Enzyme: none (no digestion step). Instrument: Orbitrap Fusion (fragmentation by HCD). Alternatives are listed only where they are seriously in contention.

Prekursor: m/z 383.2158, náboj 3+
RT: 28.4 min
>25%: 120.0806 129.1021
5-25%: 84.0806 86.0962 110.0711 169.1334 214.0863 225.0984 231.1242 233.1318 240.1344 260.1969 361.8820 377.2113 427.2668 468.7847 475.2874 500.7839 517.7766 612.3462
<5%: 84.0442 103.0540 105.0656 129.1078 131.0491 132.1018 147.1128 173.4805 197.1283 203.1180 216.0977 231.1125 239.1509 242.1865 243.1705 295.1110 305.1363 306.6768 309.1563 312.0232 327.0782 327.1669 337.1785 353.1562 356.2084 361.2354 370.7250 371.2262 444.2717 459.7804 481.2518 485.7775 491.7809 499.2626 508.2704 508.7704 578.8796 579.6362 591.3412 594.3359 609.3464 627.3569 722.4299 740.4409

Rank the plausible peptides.
FM[Oxidation]IKHSQKL (confidence 0.99)

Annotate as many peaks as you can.
immonium Q-NH3 84.0442
immonium K-NH3 84.0806
immonium L/I 86.0962
immonium H 110.0711
immonium F 120.0806
y1+ 132.1018
internal SQ 216.0977
internal HS 225.0984
b2-CH4SO+ 231.1125
y2-H2O+ 242.1865
y2-NH3+ 243.1705
y2+ 260.1969
b2+ 295.1110
y5++ 306.6768
b5++ 337.1785
internal HSQ 353.1562
parent-CH4SO+++ 361.8820
y6++ 370.7250
y3-NH3+ 371.2262
parent-H2O+++ 377.2113
y7++ 427.2668
y8-CH4SO++ 468.7847
y4+ 475.2874
internal KHSQ 481.2518
y8-H2O++ 491.7809
y8++ 500.7839
b8++ 508.7704
y5-H2O+ 594.3359
b5-CH4SO+ 609.3464
y5+ 612.3462
y6-H2O+ 722.4299
y6+ 740.4409

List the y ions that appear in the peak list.
y1, y2, y4, y5, y6, y7 and y8.

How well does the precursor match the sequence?
Since the calculated m/z is 383.2146, the error works out to +3.1 ppm.

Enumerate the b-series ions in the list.
b2, b5 and b8.

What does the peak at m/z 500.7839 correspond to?
m/z 500.7839 = y8++; the last 8 residues (MIKHSQKL), charge 2+.